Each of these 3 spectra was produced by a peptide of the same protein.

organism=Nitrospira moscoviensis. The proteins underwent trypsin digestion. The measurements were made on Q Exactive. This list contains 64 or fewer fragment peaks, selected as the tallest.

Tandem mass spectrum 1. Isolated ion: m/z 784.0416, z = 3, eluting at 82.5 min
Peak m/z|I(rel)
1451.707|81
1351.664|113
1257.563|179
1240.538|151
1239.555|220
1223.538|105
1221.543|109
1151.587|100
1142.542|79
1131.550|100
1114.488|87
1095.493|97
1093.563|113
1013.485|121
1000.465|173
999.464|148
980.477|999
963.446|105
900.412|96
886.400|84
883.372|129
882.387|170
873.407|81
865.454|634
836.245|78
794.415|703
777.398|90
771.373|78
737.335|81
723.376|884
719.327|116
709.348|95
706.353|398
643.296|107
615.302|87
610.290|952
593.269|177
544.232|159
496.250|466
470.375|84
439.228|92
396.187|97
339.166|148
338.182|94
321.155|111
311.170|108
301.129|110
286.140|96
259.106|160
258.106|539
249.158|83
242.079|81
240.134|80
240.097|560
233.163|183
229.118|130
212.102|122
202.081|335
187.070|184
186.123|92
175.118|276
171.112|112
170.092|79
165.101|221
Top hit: EQVGWHYVNSGIDAALNGTYR
Estimated probability: 99%
What each peak is: 980.48 = y9 | 610.29 = y5 | 723.38 = y6 | 794.42 = y7 | 865.45 = y8 | 240.10 = b2-H2O | 258.11 = b2 | 496.25 = y4 | 706.35 = y6-NH3 | 202.08 = internal NS | 175.12 = y1 | 1239.56 = b11-H2O | 187.07 = internal DA | 1257.56 = b11 | 593.27 = y5-NH3 | 1000.47 = b8 isotope | 882.39 = b7-H2O | 544.23 = internal GWHY | 1240.54 = b11-NH3 | 339.17 = b3-H2O | 999.46 = b8 | 229.12 = internal ID | 883.37 = b7-NH3 | 719.33 = b6-H2O | 1093.56 = y10 | 1351.66 = y13 | 171.11 = internal GI | 321.16 = y2-NH3 | 301.13 = internal HY | 963.45 = y9-NH3 | 396.19 = b4-H2O | 1095.49 = b9-H2O | 286.14 = internal GID | 338.18 = y2 | 439.23 = y3 | 737.34 = b6

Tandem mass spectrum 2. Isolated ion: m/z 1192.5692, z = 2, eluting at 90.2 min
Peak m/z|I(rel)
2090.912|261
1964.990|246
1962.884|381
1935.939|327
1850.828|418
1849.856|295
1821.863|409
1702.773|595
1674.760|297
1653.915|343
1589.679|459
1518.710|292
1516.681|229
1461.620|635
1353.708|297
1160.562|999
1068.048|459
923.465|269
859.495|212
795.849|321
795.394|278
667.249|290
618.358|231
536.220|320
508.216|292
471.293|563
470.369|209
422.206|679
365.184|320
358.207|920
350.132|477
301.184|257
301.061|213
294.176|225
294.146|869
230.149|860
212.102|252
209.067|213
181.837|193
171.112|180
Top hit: ADYWMPLRPESDGALFLGAM(ox)K
Estimated probability: 99%
What each peak is: 1160.56 = prec-CH4SO++ | 358.21 = y4-CH4SO | 294.15 = y2 | 230.15 = y2-CH4SO | 422.21 = y4 | 1461.62 = b12 | 1702.77 = b15 | 471.29 = y5-CH4SO | 350.13 = b3 | 1589.68 = b14 | 365.18 = y3 | 536.22 = b4 | 1849.86 = b16 | 508.22 = a4 | 667.25 = b5 | 301.18 = y3-CH4SO | 618.36 = y6-CH4SO | 859.50 = y9-CH4SO

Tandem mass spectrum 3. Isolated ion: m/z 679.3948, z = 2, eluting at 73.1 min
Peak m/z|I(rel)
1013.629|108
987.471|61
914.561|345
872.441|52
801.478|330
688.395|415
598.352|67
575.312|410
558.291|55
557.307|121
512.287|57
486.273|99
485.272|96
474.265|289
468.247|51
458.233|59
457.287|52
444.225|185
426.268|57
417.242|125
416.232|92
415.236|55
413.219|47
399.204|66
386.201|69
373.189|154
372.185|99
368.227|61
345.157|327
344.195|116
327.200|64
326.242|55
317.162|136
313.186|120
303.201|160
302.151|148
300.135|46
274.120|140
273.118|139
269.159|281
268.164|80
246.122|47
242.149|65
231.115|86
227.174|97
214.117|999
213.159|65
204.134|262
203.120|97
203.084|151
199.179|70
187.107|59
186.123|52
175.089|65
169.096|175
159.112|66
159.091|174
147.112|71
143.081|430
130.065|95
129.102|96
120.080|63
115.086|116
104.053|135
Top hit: AAAMVLIITGNVGK
Estimated probability: 99%
What each peak is: 214.12 = b3 | 143.08 = b2 | 688.40 = y7 | 575.31 = y6 | 914.56 = y9 | 801.48 = y8 | 345.16 = b4 | 474.27 = y5 | 204.13 = y2 | 444.23 = b5 | 303.20 = y3 | 373.19 = internal AAMV | 203.08 = internal AM | 302.15 = internal AMV | 274.12 = internal AAM | 273.12 = internal TGN | 317.16 = a4 | 104.05 = imm(M) | 417.24 = y4 | 557.31 = b6 | 115.09 = a2 | 1013.63 = y10 | 372.19 = internal TGNV | 227.17 = internal LI | 203.12 = internal MV-CO | 129.10 = y1-H2O | 416.23 = a5 | 231.12 = internal MV | 147.11 = y1 | 199.18 = internal LI-CO | 386.20 = internal ITGN | 213.16 = internal VL | 175.09 = internal AM-CO | 187.11 = y2-NH3 | 415.24 = internal AMVL | 326.24 = internal VLI | 186.12 = a3

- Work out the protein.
  Putative Nitrite oxidoreductase, alpha subunit (NITMOv2_4538, A0A0K2GJY5).

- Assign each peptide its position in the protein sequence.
  ADYWMPLRPESDGALFLGAMK (345-365), EQVGWHYVNSGIDAALNGTYR (448-468), AAAMVLIITGNVGK (542-555).

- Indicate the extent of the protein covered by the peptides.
  56 of 1145 residues, which is 5%.